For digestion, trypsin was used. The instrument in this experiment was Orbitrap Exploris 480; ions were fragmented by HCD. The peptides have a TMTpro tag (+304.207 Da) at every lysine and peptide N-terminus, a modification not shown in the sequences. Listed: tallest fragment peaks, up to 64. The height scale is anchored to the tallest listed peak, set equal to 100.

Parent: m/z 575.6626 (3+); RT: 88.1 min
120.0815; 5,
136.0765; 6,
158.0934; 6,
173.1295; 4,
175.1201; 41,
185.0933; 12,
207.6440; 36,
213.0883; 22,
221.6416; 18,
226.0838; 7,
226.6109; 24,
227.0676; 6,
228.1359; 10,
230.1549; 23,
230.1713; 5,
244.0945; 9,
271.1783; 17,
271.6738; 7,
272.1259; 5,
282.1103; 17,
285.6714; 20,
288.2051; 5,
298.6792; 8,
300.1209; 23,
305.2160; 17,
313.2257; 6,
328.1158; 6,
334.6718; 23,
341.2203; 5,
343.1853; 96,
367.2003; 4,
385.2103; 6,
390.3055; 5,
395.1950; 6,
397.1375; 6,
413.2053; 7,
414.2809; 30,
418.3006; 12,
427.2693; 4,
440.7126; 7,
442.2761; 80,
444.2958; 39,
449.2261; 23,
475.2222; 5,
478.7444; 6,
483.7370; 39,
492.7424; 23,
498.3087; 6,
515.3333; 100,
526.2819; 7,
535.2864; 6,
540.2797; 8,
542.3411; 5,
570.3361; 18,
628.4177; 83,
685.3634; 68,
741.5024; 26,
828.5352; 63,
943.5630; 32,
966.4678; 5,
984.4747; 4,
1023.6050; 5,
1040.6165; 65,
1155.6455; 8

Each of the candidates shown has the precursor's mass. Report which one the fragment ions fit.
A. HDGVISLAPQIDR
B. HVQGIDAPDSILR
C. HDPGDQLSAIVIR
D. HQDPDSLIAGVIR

Answer: D (HQDPDSLIAGVIR). Count of matched b and y ions: 3 for A, 5 for B, 4 for C and 19 for D.

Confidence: very high, 99%
Matched peaks: 158.09 [y1-NH3]; 175.12 [y1]; 185.09 [DP-CO internal]; 213.09 [DP internal]; 221.64 [b1²⁺]; 228.14 [AGV internal]; 244.09 [QD internal]; 271.18 [y2-NH3]; 282.11 [PDS-H2O internal]; 285.67 [b2²⁺]; 288.21 [y2]; 300.12 [PDS internal]; 305.22 [whole tag]; 328.12 [DPD internal]; 334.67 [b3-NH3²⁺]; 341.22 [IAGV internal]; 343.19 [b3²⁺]; 413.21 [PDSL internal]; 414.28 [a1]; 427.27 [y4-NH3]; 440.71 [b5-NH3²⁺]; 442.28 [b1]; 444.30 [y4]; 449.23 [b5²⁺]; 483.74 [b6-H2O²⁺]; 492.74 [b6²⁺]; 498.31 [y5-NH3]; 515.33 [y5]; 540.28 [b7-H2O²⁺]; 542.34 [a2]; 570.34 [b2]; 628.42 [y6]; 685.36 [b3]; 741.50 [y7]; 828.54 [y8]; 943.56 [y9]; 966.47 [b6-H2O]; 984.47 [b6]; 1040.62 [y10]; 1155.65 [y11]